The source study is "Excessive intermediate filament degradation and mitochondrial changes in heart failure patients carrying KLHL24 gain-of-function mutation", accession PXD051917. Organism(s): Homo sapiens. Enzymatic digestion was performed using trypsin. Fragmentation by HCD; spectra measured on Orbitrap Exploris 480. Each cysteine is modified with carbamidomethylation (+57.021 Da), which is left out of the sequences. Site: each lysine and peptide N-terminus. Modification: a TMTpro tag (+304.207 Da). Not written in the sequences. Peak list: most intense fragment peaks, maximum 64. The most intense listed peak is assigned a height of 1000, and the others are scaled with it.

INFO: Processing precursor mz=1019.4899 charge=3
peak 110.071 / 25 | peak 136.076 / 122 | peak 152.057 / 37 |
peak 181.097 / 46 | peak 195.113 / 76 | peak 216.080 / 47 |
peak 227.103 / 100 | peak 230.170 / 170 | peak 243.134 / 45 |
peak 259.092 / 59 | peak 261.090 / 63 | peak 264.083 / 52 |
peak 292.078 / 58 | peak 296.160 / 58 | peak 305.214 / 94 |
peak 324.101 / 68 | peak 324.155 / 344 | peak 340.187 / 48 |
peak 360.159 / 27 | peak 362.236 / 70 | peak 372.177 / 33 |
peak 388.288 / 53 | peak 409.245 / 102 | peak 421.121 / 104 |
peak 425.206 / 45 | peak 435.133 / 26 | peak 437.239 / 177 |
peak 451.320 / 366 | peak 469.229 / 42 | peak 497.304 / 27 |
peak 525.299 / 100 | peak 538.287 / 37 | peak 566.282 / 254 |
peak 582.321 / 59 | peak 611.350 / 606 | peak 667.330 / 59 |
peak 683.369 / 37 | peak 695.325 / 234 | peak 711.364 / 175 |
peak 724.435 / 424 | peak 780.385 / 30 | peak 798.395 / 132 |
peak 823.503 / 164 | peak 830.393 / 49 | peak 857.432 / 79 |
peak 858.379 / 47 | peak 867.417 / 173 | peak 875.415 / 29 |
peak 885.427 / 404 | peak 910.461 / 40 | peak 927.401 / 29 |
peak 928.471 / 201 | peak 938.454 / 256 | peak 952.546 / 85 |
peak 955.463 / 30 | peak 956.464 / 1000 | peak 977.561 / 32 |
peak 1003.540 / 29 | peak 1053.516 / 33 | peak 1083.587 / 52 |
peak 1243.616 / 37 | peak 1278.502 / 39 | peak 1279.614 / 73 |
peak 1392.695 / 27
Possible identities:
  GYGESSAPPEIEEYCMEVLCK, probability 99%
Modifications: only the fixed ones
Precursor mass error: +0.2 ppm
Explained intensity: 87%
Backbone bonds with an ion: 17 of 20
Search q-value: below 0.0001
Organism: Homo sapiens
Precursor neutral mass: 3055.448 Da
Order not fixed by the main ion series: P9-E10, E12-Y14
Explained peaks:
peak 110.071 / 25 (unassigned) | peak 136.076 / 122 (Imm-Y) | peak 152.057 / 37 (unassigned) |
peak 181.097 / 46 (unassigned) | peak 195.113 / 76 (internal PP) | peak 216.080 / 47 (unassigned) |
peak 227.103 / 100 (internal PE) | peak 230.170 / 170 (unassigned) | peak 243.134 / 45 (internal EI) |
peak 259.092 / 59 (internal EE) | peak 261.090 / 63 (internal ME) | peak 264.083 / 52 (internal CM-CO) |
peak 292.078 / 58 (internal CM) | peak 296.160 / 58 (unassigned) | peak 305.214 / 94 (whole tag) |
peak 324.101 / 68 (internal YC) | peak 324.155 / 344 (internal PPE) | peak 340.187 / 48 (internal PEI) |
peak 360.159 / 27 (internal MEV) | peak 362.236 / 70 (b1) | peak 372.177 / 33 (internal EIE) |
peak 388.288 / 53 (unassigned) | peak 409.245 / 102 (unassigned) | peak 421.121 / 104 (internal CME) |
peak 425.206 / 45 (unassigned) | peak 435.133 / 26 (unassigned) | peak 437.239 / 177 (internal PPEI) |
peak 451.320 / 366 (y1) | peak 469.229 / 42 (internal PEIE) | peak 497.304 / 27 (a2) |
peak 525.299 / 100 (b2) | peak 538.287 / 37 (unassigned) | peak 566.282 / 254 (internal PPEIE) |
peak 582.321 / 59 (b3) | peak 611.350 / 606 (y2) | peak 667.330 / 59 (unassigned) |
peak 683.369 / 37 (a4) | peak 695.325 / 234 (y8-NH3^2) | peak 711.364 / 175 (b4) |
peak 724.435 / 424 (y3) | peak 780.385 / 30 (b5-H2O) | peak 798.395 / 132 (b5) |
peak 823.503 / 164 (y4) | peak 830.393 / 49 (unassigned) | peak 857.432 / 79 (a6) |
peak 858.379 / 47 (unassigned) | peak 867.417 / 173 (b6-H2O) | peak 875.415 / 29 (unassigned) |
peak 885.427 / 404 (b6) | peak 910.461 / 40 (unassigned) | peak 927.401 / 29 (unassigned) |
peak 928.471 / 201 (a7) | peak 938.454 / 256 (b7-H2O) | peak 952.546 / 85 (y5) |
peak 955.463 / 30 (unassigned) | peak 956.464 / 1000 (b7) | peak 977.561 / 32 (unassigned) |
peak 1003.540 / 29 (unassigned) | peak 1053.516 / 33 (b8) | peak 1083.587 / 52 (y6) |
peak 1243.616 / 37 (y7) | peak 1278.502 / 39 (unassigned) | peak 1279.614 / 73 (b10) |
peak 1392.695 / 27 (b11)